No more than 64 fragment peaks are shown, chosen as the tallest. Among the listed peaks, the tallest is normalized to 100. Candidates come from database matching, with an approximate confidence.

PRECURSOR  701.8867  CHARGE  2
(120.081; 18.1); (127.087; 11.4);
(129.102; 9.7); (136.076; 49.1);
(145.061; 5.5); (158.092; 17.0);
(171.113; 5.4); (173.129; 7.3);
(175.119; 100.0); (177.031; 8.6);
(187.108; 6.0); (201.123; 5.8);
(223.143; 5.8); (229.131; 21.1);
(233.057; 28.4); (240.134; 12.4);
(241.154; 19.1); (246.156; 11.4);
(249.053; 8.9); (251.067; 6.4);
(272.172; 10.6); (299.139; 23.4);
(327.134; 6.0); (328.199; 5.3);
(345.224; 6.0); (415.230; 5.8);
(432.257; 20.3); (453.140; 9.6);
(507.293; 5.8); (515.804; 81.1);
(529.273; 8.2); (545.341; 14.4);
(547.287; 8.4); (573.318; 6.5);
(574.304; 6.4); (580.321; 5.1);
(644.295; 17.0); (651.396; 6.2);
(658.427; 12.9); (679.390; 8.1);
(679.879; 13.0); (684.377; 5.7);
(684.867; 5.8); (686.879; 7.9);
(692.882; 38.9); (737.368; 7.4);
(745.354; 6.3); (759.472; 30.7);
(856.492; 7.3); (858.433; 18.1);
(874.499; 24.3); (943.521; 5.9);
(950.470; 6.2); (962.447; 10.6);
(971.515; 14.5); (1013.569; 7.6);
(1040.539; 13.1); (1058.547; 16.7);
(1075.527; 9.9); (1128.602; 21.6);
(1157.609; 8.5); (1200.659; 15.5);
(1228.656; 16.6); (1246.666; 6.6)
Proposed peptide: GSIDRDTLISVAR
Estimated probability: 99%
Other possibilities: -
Calculated mass: 1401.7576 Da; Bonds covered: 11 of 12; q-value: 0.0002; Protein match: Chaperonin (PTSG_03115, F2U499); Position in protein: 142-154; Species: Salpingoeca rosetta; Measured neutral mass: 1401.759 Da; Residues whose order the peaks leave open: G1-S2
Ion assignments: 145.061 -> b(2), 158.092 -> y(1)-NH3, 171.113 -> int. VA, 173.129 -> int. SI-CO, 175.119 -> y(1), 187.108 -> int. SV, 201.123 -> int. SI, 229.131 -> y(2)-NH3, 240.134 -> b(3)-H2O, 246.156 -> y(2), 328.199 -> y(3)-NH3, 345.224 -> y(3), 415.230 -> y(4)-NH3, 432.257 -> y(4), 507.293 -> y(9)-NH3 2+, 515.804 -> y(9) 2+, 529.273 -> b(5), 545.341 -> y(5), 573.318 -> y(10) 2+, 644.295 -> b(6), 658.427 -> y(6), 692.882 -> prec-H2O 2+, 745.354 -> b(7), 759.472 -> y(7), 856.492 -> y(8)-H2O, 858.433 -> b(8), 874.499 -> y(8), 943.521 -> a(9), 971.515 -> b(9), 1013.569 -> y(9)-NH3, 1040.539 -> b(10)-H2O, 1058.547 -> b(10), 1128.602 -> y(10)-NH3, 1157.609 -> b(11), 1200.659 -> a(12), 1228.656 -> b(12)

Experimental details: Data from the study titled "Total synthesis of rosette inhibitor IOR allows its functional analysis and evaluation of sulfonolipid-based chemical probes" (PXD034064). Proteins were digested with trypsin.